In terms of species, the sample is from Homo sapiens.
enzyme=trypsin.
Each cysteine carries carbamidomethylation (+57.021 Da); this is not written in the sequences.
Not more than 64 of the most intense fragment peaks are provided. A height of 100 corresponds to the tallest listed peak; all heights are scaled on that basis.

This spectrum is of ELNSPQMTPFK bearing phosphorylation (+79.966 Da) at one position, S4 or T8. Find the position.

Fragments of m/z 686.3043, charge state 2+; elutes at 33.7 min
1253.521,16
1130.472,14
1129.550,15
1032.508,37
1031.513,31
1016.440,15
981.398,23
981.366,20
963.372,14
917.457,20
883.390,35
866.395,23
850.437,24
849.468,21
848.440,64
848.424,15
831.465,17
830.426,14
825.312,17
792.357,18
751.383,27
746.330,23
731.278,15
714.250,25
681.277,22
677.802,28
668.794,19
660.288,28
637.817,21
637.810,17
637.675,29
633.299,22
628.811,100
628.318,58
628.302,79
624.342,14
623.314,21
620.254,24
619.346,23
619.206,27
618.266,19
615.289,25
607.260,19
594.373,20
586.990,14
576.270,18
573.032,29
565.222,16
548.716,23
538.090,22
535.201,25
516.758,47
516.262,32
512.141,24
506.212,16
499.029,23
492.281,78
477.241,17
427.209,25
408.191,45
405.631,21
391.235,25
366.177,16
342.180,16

Result: site S4, ELNS(+79.97)PQMTPFK. With the modification on S4 there is a fit to y4 at 492.281, y6 at 751.383 and y7 at 848.440; with it on T8 there is not.

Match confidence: almost certain
Peak identities:
y3	391.24
y4	492.28
y9-H3PO4++	516.26
y5	623.31
parent-NH3++	677.80
b6-H2O	731.28
y6	751.38
y7-H2O	830.43
y7	848.44
b8-H3PO4	883.39
y8-H3PO4	917.46
b8-H2O	963.37
b8	981.37
y9-H3PO4	1031.51
y9-H3PO4 13C	1032.51